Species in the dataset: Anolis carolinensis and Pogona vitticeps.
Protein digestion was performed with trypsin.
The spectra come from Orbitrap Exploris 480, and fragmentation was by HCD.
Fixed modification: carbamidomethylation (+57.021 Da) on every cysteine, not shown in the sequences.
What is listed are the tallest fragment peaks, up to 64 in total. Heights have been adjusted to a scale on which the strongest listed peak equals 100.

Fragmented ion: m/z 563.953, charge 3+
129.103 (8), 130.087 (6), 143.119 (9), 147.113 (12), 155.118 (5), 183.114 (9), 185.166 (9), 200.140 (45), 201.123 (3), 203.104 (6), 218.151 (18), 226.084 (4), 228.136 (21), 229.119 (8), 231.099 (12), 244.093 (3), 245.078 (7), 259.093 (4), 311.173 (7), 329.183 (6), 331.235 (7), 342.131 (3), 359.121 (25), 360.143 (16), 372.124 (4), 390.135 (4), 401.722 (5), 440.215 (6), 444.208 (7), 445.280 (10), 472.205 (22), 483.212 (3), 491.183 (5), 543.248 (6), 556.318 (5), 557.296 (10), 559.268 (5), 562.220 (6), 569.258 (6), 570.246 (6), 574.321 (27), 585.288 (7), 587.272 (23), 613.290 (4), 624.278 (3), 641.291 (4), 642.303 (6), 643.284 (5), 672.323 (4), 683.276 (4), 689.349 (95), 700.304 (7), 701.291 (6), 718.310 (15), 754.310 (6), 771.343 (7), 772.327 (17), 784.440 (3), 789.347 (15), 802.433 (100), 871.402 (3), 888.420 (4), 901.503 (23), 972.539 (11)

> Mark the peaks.
y1 +K = 147.113 | y2 +A = 218.151 | y3 +I = 331.235 | y4 +N = 445.280 | y5 +E = 574.321 | y6 +D = 689.349 | y7 +L = 802.433 | y7^2 = 401.722 | y8 +V = 901.503 | y9 +A = 972.539 | b2 +NL = 228.136 | b3 +T = 329.183 | b5 +EE = 587.272 | b6 +M = 718.310 | b7 +A = 789.347 | b8 +V = 888.420 | y1-H2O = 129.103 | y1-NH3 = 130.087 | y2-NH3 = 201.123 | y5-NH3 = 557.296 | y6-NH3 = 672.323 | b3-H2O = 311.173 | b4-H2O = 440.215 | b5-H2O = 569.258 | b5-NH3 = 570.246 | b6-H2O = 700.304 | b7-H2O = 771.343 | b7-NH3 = 772.327 | a2 = 200.140 | internal TE-CO = 203.104 | internal EN-H2O = 226.084 | internal LD = 229.119 | internal TE = 231.099 | internal EN = 244.093 | internal DE = 245.078 | internal EE = 259.093 | internal TEE-H2O = 342.131 | internal DEN = 359.121 | internal TEE = 360.143 | internal EEM-H2O = 372.124 | internal EEM = 390.135 | internal LDEN = 472.205 | internal TEEM = 491.183

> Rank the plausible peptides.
{"NLTEEMAVLDENIAK": "almost certain"}

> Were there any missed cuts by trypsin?
No site was missed.

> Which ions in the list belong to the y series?
y1, y2, y3, y4, y5, y6, y7, y8 and y9.

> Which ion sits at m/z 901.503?
The peak at m/z 901.503 is assigned to y8, which represents the last 8 residues (VLDENIAK), charge 1+.

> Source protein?
Myosin-4 (LOC110075082, A0ABM5FM99, Pogona vitticeps), residues 978 to 992; the same sequence is also encoded elsewhere (other genes: 2).